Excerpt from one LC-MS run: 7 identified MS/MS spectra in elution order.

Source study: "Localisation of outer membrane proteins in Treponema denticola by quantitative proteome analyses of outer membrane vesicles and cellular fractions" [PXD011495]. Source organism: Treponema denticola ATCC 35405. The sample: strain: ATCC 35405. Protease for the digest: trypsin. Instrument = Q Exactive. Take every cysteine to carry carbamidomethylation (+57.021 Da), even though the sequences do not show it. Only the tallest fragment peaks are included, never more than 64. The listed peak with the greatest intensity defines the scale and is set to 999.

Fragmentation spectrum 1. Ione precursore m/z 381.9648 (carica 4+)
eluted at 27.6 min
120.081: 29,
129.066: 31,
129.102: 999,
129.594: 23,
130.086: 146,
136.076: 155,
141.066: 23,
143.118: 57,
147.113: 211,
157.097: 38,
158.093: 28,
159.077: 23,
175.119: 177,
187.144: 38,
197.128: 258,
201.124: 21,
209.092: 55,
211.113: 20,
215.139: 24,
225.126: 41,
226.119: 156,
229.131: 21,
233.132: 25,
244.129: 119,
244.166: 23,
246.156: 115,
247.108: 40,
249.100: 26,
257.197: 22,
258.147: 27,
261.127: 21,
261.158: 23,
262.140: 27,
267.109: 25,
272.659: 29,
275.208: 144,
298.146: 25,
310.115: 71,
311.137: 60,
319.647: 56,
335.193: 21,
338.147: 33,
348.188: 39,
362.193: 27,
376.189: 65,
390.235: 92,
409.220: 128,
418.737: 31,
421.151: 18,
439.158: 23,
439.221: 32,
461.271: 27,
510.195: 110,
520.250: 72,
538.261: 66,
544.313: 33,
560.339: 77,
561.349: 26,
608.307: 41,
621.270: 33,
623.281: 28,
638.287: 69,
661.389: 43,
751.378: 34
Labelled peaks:
- y1 +K, 147.113
- y2 +K, 275.208
- y3 +D, 390.235
- y5 +GI, 560.339
- y6 +T, 661.389
- b7, 751.378
- b7²⁺, 376.189
- y1-H2O, 129.102
- y1-NH3, 130.086
- y2-H2O, 257.197
- y2-NH3²⁺, 129.594
Leading candidate: IKAEHGDLTGIDKK
Assignment confidence: strong

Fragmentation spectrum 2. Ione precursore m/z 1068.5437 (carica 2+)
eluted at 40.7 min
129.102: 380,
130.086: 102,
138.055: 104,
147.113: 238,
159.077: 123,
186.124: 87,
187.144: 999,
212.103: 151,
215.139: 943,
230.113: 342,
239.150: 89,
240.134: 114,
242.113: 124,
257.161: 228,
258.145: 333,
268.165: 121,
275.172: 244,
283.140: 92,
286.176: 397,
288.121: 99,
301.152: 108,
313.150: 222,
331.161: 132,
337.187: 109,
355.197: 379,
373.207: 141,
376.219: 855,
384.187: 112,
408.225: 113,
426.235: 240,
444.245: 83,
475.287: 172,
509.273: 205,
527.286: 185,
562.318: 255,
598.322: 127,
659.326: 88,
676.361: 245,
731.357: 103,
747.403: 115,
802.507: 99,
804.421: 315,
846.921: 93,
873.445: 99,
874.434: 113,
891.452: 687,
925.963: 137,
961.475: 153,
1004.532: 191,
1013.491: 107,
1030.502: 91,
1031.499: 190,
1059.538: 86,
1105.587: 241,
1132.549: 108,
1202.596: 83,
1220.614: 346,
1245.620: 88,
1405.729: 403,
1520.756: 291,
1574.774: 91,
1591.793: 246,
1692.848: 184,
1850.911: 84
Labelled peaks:
- y1 +K, 147.113
- y2 +Q, 275.172
- y3 +T, 376.219
- y4 +V, 475.287
- y5 +S, 562.318
- y6 +N, 676.361
- y7 +A, 747.403
- y8 +G, 804.421
- y9 +S, 891.452
- y10 +I, 1004.532
- y11 +T, 1105.587
- y12 +D, 1220.614
- y14 +GK, 1405.729
- y15 +D, 1520.756
- y16 +A, 1591.793
- y17 +T, 1692.848
- y17²⁺, 846.921
- y19 +SA, 1850.911
- y19²⁺, 925.963
- y20²⁺ +A, 961.475
- b2 +TL, 215.139
- b3 +A, 286.176
- b4 +S, 373.207
- b5 +A, 444.245
- b8 +TAD, 731.357
- b11 +GKD, 1031.499
- b12 +T, 1132.549
- b13 +I, 1245.620
- b17, 1574.774
- y1-H2O, 129.102
- y1-NH3, 130.086
- y2-H2O, 257.161
- y2-NH3, 258.145
- y9-H2O, 873.445
- y9-NH3, 874.434
- y12-H2O, 1202.596
- b3-H2O, 268.165
- b4-H2O, 355.197
- b5-H2O, 426.235
- b6-H2O, 527.286
- b7-H2O, 598.322
- b11-H2O, 1013.491
- a2, 187.144
- precursor-H2O²⁺, 1059.538
- int. AS, 159.077
- int. GK, 186.124
- int. TQ-H2O, 212.103
- int. TQ, 230.113
- int. TAD, 288.121
- int. DGK, 301.152
- int. ASAT, 331.161
Leading candidate: TLASATADGKDTISGANSVTQK
Assignment confidence: very strong

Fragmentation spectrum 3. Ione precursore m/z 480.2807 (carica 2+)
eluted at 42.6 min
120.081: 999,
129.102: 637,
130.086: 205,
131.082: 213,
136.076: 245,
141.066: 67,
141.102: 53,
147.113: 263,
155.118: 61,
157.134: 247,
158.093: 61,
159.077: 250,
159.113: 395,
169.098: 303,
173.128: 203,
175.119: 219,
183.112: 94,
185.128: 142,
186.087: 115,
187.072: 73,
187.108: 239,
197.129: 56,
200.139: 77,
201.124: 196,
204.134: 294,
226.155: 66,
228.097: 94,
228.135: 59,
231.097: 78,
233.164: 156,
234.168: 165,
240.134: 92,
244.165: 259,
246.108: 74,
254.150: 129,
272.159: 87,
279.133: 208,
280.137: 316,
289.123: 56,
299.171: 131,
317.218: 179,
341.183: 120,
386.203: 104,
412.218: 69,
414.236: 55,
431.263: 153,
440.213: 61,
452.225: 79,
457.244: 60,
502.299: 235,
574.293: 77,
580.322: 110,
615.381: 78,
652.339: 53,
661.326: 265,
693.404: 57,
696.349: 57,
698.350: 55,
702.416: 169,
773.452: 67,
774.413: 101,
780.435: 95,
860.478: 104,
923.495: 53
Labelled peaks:
- y1 +K, 147.113
- y2 +G, 204.134
- y3 +I, 317.218
- y4 +N, 431.263
- y5 +A, 502.299
- y6 +L, 615.381
- y7 +S, 702.416
- y8 +A, 773.452
- y9 +S, 860.478
- b2 +VS, 187.108
- y1-H2O, 129.102
- y1-NH3, 130.086
- y4-NH3, 414.236
- b2-H2O, 169.098
- b3-H2O, 240.134
- a2, 159.113
- int. SAS-H2O, 228.097
- int. SAS, 246.108
- int. ASL-H2O, 254.150
- int. ASL, 272.159
- int. LAN, 299.171
- int. SLAN, 386.203
Leading candidate: VSASLANIGK
Assignment confidence: very strong

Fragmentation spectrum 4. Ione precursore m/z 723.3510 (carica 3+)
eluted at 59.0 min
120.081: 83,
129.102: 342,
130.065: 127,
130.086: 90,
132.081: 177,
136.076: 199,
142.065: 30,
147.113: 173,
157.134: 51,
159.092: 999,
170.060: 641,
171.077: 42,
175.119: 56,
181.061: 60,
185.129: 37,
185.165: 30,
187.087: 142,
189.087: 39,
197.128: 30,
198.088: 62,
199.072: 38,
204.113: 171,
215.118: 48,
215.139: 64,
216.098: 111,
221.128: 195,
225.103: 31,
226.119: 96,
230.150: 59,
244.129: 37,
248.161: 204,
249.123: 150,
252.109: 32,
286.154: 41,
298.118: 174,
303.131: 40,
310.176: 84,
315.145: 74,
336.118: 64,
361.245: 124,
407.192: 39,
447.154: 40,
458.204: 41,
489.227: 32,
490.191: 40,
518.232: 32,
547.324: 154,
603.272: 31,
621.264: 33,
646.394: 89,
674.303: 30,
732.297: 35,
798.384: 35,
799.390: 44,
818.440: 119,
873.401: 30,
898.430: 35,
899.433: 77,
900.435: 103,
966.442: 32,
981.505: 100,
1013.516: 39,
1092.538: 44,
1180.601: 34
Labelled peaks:
- y1 +K, 147.113
- y2 +T, 248.161
- y3 +L, 361.245
- y4 +W, 547.324
- y5 +V, 646.394
- y7 +GD, 818.440
- y8 +Y, 981.505
- y10 +AQ, 1180.601
- b2 +WQ, 315.145
- y1-H2O, 129.102
- y1-NH3, 130.086
- y2-H2O, 230.150
- y9-NH3, 1092.538
- b2-NH3, 298.118
- int. LT-H2O, 197.128
- int. TN-H2O, 198.088
- int. LT, 215.139
- int. TN, 216.098
- int. DK, 244.129
- int. VW, 286.154
- int. YGD, 336.118
- int. GDVW, 458.204
- imm(Y), 136.076
- imm(W), 159.092
Leading candidate: WQGSDKTNAAQYGDVWLTK
Assignment confidence: very strong

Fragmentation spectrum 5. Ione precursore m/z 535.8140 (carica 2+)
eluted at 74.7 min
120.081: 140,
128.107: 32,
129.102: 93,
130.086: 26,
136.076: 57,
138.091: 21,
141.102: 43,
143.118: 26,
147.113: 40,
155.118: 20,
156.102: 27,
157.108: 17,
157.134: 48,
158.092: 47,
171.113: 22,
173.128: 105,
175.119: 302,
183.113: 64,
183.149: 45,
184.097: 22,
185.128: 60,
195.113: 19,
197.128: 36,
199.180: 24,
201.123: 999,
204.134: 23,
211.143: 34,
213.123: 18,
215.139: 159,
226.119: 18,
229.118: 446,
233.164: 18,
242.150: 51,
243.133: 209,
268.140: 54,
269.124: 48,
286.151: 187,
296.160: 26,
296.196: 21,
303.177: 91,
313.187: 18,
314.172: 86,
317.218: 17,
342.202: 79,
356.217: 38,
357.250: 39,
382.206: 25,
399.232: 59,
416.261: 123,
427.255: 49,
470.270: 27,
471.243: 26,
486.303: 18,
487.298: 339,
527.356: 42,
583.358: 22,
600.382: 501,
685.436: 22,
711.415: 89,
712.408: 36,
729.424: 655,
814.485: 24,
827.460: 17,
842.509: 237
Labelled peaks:
- y1 +R, 175.119
- y2 +Q, 303.177
- y3 +I, 416.261
- y4 +A, 487.298
- y5 +I, 600.382
- y6 +E, 729.424
- y7 +I, 842.509
- b2 +DL, 229.118
- b3 +I, 342.202
- b4 +E, 471.243
- y1-H2O, 157.108
- y1-NH3, 158.092
- y2-NH3, 286.151
- y3-NH3, 399.232
- y4-NH3, 470.270
- y5-NH3, 583.358
- y6-H2O, 711.415
- a2, 201.123
- int. IA-CO, 157.134
- int. IA, 185.128
- int. IE-CO, 215.139
- int. IQ, 242.150
- int. IE, 243.133
- int. EIA-H2O, 296.160
- int. AIQ, 313.187
- int. EIA, 314.172
- int. LIE, 356.217
- int. IEIA, 427.255
Leading candidate: DLIEIAIQR
Assignment confidence: very strong

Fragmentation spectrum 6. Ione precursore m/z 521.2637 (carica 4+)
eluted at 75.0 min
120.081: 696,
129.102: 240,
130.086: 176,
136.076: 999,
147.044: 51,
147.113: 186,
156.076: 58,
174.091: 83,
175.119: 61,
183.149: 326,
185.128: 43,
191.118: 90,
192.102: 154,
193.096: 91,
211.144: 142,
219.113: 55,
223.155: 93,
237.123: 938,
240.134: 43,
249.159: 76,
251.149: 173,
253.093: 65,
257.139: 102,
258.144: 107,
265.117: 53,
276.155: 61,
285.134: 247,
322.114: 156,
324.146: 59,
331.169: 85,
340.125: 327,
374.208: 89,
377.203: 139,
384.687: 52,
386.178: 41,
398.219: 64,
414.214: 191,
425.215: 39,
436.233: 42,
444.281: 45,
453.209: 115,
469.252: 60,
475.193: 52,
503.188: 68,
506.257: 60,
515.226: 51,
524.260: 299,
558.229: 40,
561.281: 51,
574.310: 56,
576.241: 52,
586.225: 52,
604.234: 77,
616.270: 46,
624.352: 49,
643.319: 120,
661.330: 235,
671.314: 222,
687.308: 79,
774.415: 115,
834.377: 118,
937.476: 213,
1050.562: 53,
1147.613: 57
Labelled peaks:
- y1 +K, 147.113
- y2 +E, 276.155
- y3 +T, 377.203
- y5 +HF, 661.330
- y5²⁺, 331.169
- y6 +L, 774.415
- y7 +Y, 937.476
- y8 +I, 1050.562
- y9 +P, 1147.613
- y9²⁺, 574.310
- b2 +TY, 265.117
- b5 +SDH, 604.234
- y1-H2O, 129.102
- y1-NH3, 130.086
- y2-H2O, 258.144
- y4-H2O, 506.257
- y5-H2O, 643.319
- b5-H2O, 586.225
- a2, 237.123
- a5, 576.241
- int. PI-CO, 183.149
- int. IA, 185.128
- int. AF-CO, 191.118
- int. PI, 211.144
- int. AF, 219.113
- int. HI-CO, 223.155
- int. HI, 251.149
- int. DH, 253.093
- int. HF-CO, 257.139
- int. HF, 285.134
- int. SDH-H2O, 322.114
- int. SDH, 340.125
- int. PIY, 374.208
- int. LHF, 398.219
- int. YLH, 414.214
- int. SDHI, 453.209
- int. HIAF, 469.252
- int. YSDH, 503.188
- int. HFTE, 515.226
- int. YLHF, 561.281
- int. PIYLH, 624.352
- imm(F), 120.081
- imm(Y), 136.076
Leading candidate: TYSDHIAFPIYLHFTEK
Assignment confidence: very strong

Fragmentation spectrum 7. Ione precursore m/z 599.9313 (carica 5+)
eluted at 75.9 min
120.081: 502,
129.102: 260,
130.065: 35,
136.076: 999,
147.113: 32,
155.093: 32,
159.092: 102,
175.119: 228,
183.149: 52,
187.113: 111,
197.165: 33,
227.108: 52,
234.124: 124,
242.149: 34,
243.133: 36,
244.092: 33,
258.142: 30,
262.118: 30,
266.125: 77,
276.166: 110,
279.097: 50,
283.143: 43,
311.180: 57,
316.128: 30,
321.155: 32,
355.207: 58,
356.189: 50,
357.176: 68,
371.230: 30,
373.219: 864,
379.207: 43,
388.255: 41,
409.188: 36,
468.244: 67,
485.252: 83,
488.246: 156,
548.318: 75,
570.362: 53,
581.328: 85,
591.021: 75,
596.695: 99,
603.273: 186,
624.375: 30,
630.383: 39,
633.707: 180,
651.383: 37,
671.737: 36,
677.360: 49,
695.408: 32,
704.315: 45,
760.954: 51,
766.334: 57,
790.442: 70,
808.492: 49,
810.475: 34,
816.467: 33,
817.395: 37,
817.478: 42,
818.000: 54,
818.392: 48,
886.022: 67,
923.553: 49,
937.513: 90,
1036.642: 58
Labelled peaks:
- y1 +R, 175.119
- y2 +T, 276.166
- y3 +P, 373.219
- y3²⁺, 187.113
- y4 +D, 488.246
- y5 +D, 603.273
- y6 +Y, 766.334
- b3 +KLE, 371.230
- b6 +NIP, 695.408
- b7 +I, 808.492
- b14²⁺, 760.954
- b16²⁺ +IH, 886.022
- b16³⁺, 591.021
- b17³⁺ +Q, 633.707
- y3-H2O, 355.207
- y3-NH3, 356.189
- b4-NH3, 468.244
- b5-NH3, 581.328
- int. QI, 242.149
- int. LE, 243.133
- int. EN, 244.092
- int. HQ, 266.125
- int. YD, 279.097
- int. LEN, 357.176
- int. IHQ, 379.207
- imm(F), 120.081
- imm(Y), 136.076
Leading candidate: KLENIPISGKDVLLIHQIAFYDDPTR
Assignment confidence: strong